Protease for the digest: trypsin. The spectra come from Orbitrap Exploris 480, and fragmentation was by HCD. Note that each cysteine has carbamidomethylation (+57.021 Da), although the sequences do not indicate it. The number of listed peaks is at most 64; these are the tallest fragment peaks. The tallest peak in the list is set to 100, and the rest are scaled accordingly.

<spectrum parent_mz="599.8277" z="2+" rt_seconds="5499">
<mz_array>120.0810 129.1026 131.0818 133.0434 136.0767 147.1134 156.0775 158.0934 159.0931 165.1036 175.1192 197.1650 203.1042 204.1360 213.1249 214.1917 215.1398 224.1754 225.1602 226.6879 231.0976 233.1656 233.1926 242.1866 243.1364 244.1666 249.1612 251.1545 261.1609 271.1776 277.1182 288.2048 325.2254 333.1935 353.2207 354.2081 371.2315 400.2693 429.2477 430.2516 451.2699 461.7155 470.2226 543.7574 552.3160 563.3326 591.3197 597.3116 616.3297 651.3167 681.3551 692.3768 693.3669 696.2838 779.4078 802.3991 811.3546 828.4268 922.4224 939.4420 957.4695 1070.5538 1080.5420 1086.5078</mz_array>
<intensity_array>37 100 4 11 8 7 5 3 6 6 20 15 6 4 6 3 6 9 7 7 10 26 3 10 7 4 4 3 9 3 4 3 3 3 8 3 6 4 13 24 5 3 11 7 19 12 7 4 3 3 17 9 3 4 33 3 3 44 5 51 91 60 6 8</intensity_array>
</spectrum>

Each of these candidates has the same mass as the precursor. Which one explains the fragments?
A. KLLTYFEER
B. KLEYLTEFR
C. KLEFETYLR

Which one? C, KLEFETYLR. Matching the b and y ions to the spectrum gives 4 for A, 6 for B and 10 for C.

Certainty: confident
Fragment assignments: y7 at 957.4695, y8 at 1070.5538, y6 at 828.4268, Imm-F at 120.0810, y1 at 175.1192, y4 at 552.3160, y5 at 681.3551, b2 at 242.1866, int(ET) at 231.0976, b2-H2O at 224.1754, Imm-Y at 136.0767, b3-H2O at 353.2207, precursor-NH3++ at 591.3197, b2-NH3 at 225.1602, int(LE) at 243.1364, b3 at 371.2315, int(LE-CO) at 215.1398, int(ET-CO) at 203.1042, y3 at 451.2699, int(EF) at 277.1182, a2 at 214.1917, y2 at 288.2048, y1-NH3 at 158.0934, y2-NH3 at 271.1776